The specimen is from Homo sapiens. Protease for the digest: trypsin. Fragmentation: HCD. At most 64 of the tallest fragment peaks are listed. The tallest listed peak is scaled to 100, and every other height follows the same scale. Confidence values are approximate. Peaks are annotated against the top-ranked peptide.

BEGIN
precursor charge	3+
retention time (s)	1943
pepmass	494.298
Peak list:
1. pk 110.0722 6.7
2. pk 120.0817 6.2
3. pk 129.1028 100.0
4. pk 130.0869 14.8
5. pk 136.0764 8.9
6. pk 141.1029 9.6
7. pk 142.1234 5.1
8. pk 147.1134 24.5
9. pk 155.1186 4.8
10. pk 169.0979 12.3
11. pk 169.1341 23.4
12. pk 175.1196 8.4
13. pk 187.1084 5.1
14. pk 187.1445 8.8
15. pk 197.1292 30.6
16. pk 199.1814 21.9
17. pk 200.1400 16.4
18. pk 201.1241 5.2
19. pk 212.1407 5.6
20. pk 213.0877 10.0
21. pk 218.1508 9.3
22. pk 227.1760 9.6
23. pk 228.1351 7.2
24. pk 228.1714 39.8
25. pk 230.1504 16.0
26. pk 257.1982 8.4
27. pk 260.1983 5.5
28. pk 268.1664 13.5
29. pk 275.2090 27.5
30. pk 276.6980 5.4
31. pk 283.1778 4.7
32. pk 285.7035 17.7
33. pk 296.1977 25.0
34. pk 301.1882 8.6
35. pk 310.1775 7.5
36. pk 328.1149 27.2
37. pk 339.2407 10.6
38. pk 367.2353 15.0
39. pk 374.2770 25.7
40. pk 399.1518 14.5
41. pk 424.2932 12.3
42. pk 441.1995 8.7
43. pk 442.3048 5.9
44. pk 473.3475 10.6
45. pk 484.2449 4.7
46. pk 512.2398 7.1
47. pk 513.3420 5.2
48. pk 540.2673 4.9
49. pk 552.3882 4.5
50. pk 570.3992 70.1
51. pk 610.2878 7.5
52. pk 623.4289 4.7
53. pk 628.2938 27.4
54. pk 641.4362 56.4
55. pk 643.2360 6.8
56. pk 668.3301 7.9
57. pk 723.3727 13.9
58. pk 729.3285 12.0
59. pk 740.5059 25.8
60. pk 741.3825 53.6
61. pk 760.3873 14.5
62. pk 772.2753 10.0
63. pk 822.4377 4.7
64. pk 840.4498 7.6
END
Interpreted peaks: y1 +K 147.1134 | y2 +K 275.2090 | y3 +V 374.2770 | y4 +V 473.3475 | y5 +P 570.3992 | y5++ 285.7035 | y6 +A 641.4362 | y7 +V 740.5059 | b2 +TK 230.1504 | b3 +A 301.1882 | b6 +PDD 628.2938 | b7 +L 741.3825 | b8 +V 840.4498 | y1-H2O 129.1028 | y1-NH3 130.0869 | y2-H2O 257.1982 | b2-H2O 212.1407 | b3-H2O 283.1778 | b6-H2O 610.2878 | b7-H2O 723.3727 | b8-H2O 822.4377 | internal AP-CO 141.1029 | internal AP 169.0979 | internal PV-CO 169.1341 | internal PV 197.1292 | internal KA 200.1400 | internal PD 213.0877 | internal VK 228.1714 | internal VAP 268.1664 | internal PVV 296.1977 | internal PDD 328.1149 | internal VAPV 367.2353 | internal APDD 399.1518 | internal PVVK 424.2932 | internal PDDL 441.1995 | internal PDDLV 540.2673
Top hit: TKAPDDLVAPVVKK
Confidence: 99%
Other possibilities: none in contention
Elemental formula: C67H117N17O20; Theoretical neutral mass: 1479.8661 Da; Intensity explained: 78%; Taxon: Homo sapiens; Order not shown by the fragments: T1-K2, P4-D6